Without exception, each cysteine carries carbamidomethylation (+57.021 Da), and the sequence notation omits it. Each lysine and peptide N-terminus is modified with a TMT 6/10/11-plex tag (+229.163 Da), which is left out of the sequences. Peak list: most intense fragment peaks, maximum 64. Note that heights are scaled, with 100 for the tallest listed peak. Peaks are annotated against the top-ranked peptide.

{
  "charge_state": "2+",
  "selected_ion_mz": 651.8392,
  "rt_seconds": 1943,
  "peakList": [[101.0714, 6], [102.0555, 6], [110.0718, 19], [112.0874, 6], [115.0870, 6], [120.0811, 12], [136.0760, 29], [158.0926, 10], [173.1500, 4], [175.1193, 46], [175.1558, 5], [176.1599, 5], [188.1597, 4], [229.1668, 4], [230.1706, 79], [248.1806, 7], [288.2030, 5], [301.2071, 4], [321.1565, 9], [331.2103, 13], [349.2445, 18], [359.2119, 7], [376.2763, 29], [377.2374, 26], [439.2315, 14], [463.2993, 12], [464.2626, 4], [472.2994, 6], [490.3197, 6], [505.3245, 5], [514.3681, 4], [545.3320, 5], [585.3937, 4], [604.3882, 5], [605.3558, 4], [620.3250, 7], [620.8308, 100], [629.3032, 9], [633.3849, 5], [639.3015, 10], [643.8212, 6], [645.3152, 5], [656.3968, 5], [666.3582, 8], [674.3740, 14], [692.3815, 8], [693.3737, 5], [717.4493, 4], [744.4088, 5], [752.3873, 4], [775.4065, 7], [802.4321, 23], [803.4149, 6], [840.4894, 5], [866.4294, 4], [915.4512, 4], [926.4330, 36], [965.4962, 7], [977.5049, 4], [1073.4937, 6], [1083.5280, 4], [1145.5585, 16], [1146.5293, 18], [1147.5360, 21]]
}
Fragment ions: 175.12: y1, 629.30: y4, 926.43: y7, 377.24: b1, 545.33: b3, 674.37: b4, 802.43: b5, 965.50: b6, 158.09: y1-NH3, 321.16: y2-NH3, 349.24: a1, 101.07: immonium Q, 102.06: immonium E, 112.09: immonium R-NH3, 120.08: immonium F, 136.08: immonium Y, 230.17: tag ion
Rank 1: FPAEQYYR
Posterior probability: 0.99
PTMs: only the fixed ones
Backbone bonds with an ion: 6 of 7
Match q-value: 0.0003
Measured neutral mass: 1301.664 Da
Order not shown by the fragments: P2-A3

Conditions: Species of origin: Rattus norvegicus. Sample details: material: adenohypophysis; multiplexed conditions: negative control and GnRH (gonadorelin) treated. Digestion of the proteins employed trypsin. Acquired on Q Exactive HF with HCD.